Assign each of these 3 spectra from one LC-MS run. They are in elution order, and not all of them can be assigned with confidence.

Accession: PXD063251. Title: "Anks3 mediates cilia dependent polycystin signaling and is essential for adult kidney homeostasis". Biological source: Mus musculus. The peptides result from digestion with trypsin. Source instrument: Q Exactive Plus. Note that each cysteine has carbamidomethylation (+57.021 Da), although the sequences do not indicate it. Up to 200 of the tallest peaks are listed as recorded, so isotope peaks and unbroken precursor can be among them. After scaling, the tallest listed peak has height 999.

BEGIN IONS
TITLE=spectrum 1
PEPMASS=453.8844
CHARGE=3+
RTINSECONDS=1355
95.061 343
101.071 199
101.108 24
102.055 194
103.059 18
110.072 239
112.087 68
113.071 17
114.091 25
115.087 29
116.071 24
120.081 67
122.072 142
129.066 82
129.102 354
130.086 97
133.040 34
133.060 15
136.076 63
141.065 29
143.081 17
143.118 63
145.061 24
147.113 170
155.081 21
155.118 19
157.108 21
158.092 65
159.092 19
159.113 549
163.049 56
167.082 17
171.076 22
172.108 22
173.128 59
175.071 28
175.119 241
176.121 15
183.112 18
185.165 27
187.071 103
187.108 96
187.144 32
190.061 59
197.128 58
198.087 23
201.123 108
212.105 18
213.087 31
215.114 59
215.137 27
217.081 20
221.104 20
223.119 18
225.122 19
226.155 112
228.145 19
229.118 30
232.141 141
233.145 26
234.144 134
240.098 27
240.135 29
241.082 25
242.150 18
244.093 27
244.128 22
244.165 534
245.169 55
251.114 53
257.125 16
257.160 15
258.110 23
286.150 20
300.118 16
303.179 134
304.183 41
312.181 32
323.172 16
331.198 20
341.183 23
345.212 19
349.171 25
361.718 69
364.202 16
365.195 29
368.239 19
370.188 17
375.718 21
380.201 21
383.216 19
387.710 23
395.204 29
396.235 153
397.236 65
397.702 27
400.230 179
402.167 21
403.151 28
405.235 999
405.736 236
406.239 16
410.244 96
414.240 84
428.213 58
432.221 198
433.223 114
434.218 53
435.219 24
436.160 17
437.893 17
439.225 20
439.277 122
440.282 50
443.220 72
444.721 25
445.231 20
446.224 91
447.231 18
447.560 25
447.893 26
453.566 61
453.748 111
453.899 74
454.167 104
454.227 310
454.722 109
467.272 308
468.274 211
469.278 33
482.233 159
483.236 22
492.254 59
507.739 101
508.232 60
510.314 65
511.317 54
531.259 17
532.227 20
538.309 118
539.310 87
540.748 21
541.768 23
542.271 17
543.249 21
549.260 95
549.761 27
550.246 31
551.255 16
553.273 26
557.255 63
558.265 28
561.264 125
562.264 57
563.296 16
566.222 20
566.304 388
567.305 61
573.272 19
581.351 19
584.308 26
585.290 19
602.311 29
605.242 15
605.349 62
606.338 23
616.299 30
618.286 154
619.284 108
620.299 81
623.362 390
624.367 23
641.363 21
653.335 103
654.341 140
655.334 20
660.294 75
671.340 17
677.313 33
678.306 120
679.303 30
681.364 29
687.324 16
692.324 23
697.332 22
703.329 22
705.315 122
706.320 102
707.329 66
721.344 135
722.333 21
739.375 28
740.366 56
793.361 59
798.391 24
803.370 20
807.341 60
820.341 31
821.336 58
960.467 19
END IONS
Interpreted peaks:
- y(1) +R, 175.119
- y(2) +G, 232.141
- y(3) +A, 303.179
- y(4) +E, 432.221
- y(5) +E, 561.264
- y(6) +G, 618.286
- y(7) +S, 705.315
- y(8) +D, 820.341
- b(2) +RA, 228.145
- b(4) +PA, 396.235
- b(5) +A, 467.272
- b(5)(2+), 234.144
- b(6) +A, 538.309
- b(7) +D, 653.335
- b(8) +S, 740.366
- y(1)-H2O, 157.108
- y(1)-NH3, 158.092
- y(2)-NH3, 215.114
- y(3)-NH3, 286.150
- y(5)-H2O, 543.249
- y(8)-NH3(2+), 402.167
- y(11)-H2O(2+), 508.232
- a(4), 368.239
- a(5), 439.277
- a(6), 510.314
- int APA, 240.135
- int AAD, 258.110
- immonium E, 102.055
- immonium R-NH3, 112.087
- immonium E M+1, 103.059
- y(1) M+1, 176.121
- y(2) M+1, 233.145
- y(3) M+1, 304.183
- b(4) M+1, 397.236
- y(4) M+1, 433.223
- a(5) M+1, 440.282
- a(6) M+1, 511.317
- b(6) M+1, 539.310
- y(5) M+1, 562.264
- y(6) M+1, 619.284
- b(7) M+1, 654.341
- y(7) M+1, 706.320
- y(7) M+2, 707.329
Shortlist:
* RAPAAADSGEEAGR isolated at M+2 (90%)

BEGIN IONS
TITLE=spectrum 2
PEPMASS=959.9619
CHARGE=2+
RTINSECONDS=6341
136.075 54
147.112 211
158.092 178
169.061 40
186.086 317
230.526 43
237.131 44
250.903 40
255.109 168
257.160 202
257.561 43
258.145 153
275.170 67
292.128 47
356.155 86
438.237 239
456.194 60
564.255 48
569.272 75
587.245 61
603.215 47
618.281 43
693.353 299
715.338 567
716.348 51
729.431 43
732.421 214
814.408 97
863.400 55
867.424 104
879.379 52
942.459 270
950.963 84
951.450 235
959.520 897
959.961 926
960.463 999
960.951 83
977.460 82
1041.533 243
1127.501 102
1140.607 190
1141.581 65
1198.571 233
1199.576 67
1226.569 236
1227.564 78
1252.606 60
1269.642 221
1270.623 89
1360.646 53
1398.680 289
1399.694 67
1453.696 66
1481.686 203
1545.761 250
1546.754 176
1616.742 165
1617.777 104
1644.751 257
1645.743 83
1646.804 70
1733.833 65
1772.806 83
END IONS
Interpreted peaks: -
Shortlist: none found

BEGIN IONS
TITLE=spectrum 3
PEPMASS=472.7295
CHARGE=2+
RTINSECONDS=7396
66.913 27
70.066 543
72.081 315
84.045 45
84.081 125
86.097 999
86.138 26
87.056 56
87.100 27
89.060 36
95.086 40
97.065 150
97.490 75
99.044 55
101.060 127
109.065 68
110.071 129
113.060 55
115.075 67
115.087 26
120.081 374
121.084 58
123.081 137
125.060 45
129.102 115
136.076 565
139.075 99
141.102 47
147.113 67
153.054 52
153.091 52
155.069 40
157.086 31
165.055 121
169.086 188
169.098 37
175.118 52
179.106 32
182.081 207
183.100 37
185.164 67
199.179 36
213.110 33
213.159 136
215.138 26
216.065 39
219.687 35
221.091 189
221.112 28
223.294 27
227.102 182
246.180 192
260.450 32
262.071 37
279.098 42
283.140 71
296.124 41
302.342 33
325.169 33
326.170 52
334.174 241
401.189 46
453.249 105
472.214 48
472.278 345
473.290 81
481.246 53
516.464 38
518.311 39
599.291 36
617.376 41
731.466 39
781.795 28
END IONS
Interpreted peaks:
- y(1) +Y, 182.081
- y(2) +N, 296.124
- b(2) +YG, 221.091
- b(3) +L, 334.174
- b(4) +F, 481.246
- y(2)-NH3, 279.098
- a(4), 453.249
- int PA-CO, 141.102
- int PA, 169.098
- int PAN, 283.140
- immonium P, 70.066
- immonium L/I, 86.097
- immonium N, 87.056
- immonium F, 120.081
- immonium Y, 136.076
- immonium L/I M+1, 87.100
- immonium F M+1, 121.084
Shortlist:
* YGLFPANY (60%)